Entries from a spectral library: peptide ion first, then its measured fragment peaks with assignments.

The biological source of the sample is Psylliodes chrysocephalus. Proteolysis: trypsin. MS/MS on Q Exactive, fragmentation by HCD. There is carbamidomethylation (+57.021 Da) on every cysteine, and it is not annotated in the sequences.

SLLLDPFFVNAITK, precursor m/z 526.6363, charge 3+
120.081: 100 [immonium F]
129.102: 5 [y1-H2O]
147.113: 4 [y1]
173.128: 56 [a2]
175.119: 5
186.087: 4 [internal NA]
199.180: 11 [internal LL-CO]
201.124: 27 [b2]
215.103: 7
217.133: 9 [internal PF-CO]
219.150: 6
227.175: 8 [internal LL]
245.129: 6 [internal PF]
248.161: 15 [y2]
285.156: 8 [internal VNA]
299.171: 4 [internal NAI]
314.207: 11 [b3]
342.203: 11 [internal LLD]
361.243: 6 [y3]
383.230: 7
392.196: 4 [internal PFF]
403.230: 17
411.223: 9
432.221: 8 [internal FVNA]
432.282: 6 [y4]
439.217: 11
496.313: 4
502.299: 14
518.794: 9 [y9^2]
524.310: 8 [b5-H2O]
542.320: 9 [b5]
546.324: 24 [y5]
615.386: 8
639.371: 4 [b6]
645.393: 30 [y6]
730.413: 13
786.441: 6 [b7]
792.461: 33 [y7]
939.529: 4 [y8]
1036.592: 5 [y9]
Certainty: confident

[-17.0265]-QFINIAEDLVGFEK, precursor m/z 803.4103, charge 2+
120.081: 15 [immonium F]
129.102: 7 [y1-H2O]
136.076: 6
143.118: 8
147.113: 6 [y1]
155.082: 9
171.113: 7
183.112: 6
200.139: 23 [internal IN-CO]
228.134: 53 [internal IN]
258.145: 10 [y2-H2O]
276.156: 9 [y2]
296.196: 10
341.219: 6 [internal INI]
344.197: 15 [a3]
372.192: 40 [b3]
423.224: 9 [y3]
441.211: 19
458.239: 13 [a4]
480.246: 49 [y4]
486.235: 43 [b4]
487.232: 8
554.295: 11
571.326: 9 [a5]
579.314: 16 [y5]
599.319: 51 [b5]
670.356: 9 [b6]
692.397: 12 [y6]
741.433: 6
789.421: 6 [y7-H2O]
798.450: 6
807.425: 18 [y7]
855.469: 17
936.467: 31 [y8]
954.541: 6
1007.504: 100 [y9]
1025.575: 7
1120.585: 14 [y10]
1181.659: 6
1234.630: 10 [y11]
Certainty: confident

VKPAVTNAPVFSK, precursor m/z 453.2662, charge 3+
110.072: 15
120.081: 25 [immonium F]
129.102: 100 [y1-H2O]
130.086: 12 [y1-NH3]
136.076: 21
141.102: 17
147.113: 27 [y1]
169.097: 24
169.134: 16
173.128: 19
175.119: 11
185.164: 13
187.144: 16
197.128: 27
199.180: 27
201.124: 28
209.104: 19
228.170: 13 [b2]
234.144: 44 [y2]
268.166: 15 [internal PAV]
289.171: 37 [y5^2]
325.189: 11
346.193: 19
356.171: 22
381.213: 39 [y3]
455.240: 53
460.240: 71
480.282: 15 [y4]
554.305: 27
577.335: 68 [y5]
648.374: 16 [y6]
671.349: 12
677.384: 14
678.387: 24
691.360: 18
692.349: 16
703.370: 18
704.402: 17
791.437: 22
804.404: 11
Certainty: confident